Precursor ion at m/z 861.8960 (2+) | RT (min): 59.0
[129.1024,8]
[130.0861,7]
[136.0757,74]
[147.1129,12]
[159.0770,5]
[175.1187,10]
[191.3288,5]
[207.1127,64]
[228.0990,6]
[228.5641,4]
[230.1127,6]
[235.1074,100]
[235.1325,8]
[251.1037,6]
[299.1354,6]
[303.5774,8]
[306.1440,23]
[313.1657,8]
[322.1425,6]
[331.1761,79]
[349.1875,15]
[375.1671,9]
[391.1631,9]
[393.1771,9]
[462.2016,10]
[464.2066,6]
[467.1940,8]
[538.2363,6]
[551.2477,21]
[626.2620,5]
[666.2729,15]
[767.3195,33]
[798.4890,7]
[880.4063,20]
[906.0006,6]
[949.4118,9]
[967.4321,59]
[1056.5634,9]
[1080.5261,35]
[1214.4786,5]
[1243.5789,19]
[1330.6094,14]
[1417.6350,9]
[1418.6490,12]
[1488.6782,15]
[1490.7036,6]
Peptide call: YAASSYLSLTDSDW(ox)K
Est. probability: 90%
Mods: oxidation on W14
Calculated mass: 1721.7784 Da
Share of listed intensity explained: 85%
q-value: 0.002
Annotation: {"129.1024": "y1-H2O", "130.0861": "y1-NH3", "136.0757": "imm(Y)", "147.1129": "y1", "159.0770": "AS internal", "207.1127": "a2", "230.1127": "AAS internal", "235.1074": "b2", "251.1037": "SY internal", "306.1440": "b3", "331.1761": "y2-H2O", "349.1875": "y2", "375.1671": "b4-H2O", "393.1771": "b4", "462.2016": "b5-H2O", "464.2066": "y3", "551.2477": "y4", "666.2729": "y5", "767.3195": "y6", "880.4063": "y7", "949.4118": "y8-H2O", "967.4321": "y8", "1080.5261": "y9", "1243.5789": "y10", "1330.6094": "y11", "1417.6350": "y12", "1418.6490": "y12 iso1", "1488.6782": "y13"}

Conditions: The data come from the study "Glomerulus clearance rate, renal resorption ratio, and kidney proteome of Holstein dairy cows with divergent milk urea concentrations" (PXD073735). Species of origin: Bos taurus. Experimental condition: strain: German Holstein; material: kidney cortex and medulla; medium: total mixed ration, 15% crude protein. The peptides come from proteins digested with trypsin. Mass spectrometer used: Q Exactive HF.